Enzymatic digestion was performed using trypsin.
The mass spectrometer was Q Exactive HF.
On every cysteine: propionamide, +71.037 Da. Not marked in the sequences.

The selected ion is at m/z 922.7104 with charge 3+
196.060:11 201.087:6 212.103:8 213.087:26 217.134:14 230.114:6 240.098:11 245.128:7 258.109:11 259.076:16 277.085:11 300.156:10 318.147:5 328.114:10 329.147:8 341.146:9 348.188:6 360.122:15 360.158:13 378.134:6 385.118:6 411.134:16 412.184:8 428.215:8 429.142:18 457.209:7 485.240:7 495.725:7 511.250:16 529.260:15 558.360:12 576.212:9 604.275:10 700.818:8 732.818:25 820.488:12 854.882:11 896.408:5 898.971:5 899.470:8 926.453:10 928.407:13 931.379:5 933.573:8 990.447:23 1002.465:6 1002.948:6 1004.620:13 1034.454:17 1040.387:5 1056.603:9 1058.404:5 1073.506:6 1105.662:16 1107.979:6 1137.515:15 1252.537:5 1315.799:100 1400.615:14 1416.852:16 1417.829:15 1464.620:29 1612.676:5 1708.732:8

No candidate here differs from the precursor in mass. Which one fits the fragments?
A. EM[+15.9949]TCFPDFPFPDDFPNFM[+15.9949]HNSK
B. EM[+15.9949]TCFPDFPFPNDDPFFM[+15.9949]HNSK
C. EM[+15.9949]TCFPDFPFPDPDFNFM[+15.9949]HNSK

Choose A, EM[+15.9949]TCFPDFPFPDDFPNFM[+15.9949]HNSK.

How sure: 90%
Peak identities: {"y(3) +NSK": 348.188, "y(4) +H": 485.240, "y(8)": 990.447, "y(8)(2+)": 495.725, "y(9) +F": 1137.515, "y(10) +D": 1252.537, "y(12) +PD": 1464.620, "y(12)(2+)": 732.818, "y(14) +PF": 1708.732, "y(14)(2+)": 854.882, "y(15)(2+) +F": 928.407, "y(17)(2+) +PD": 1034.454, "y(18)(2+) +F": 1107.979, "b(2) +EM[+15.9949]": 277.085, "b(3) +T": 378.134, "b(8)": 1058.404, "y(8)-64": 926.453, "y(12)-64": 1400.615, "y(12)-64(2+)": 700.818, "y(15)-64(2+)": 896.408, "b(2)-64": 213.087, "b(2)-18": 259.076, "b(3)-18": 360.122, "b(8)-18": 1040.387, "internal-PDD": 328.114, "internal-FPD": 360.158, "internal-PDFP": 457.209, "internal-PDFPF": 604.275}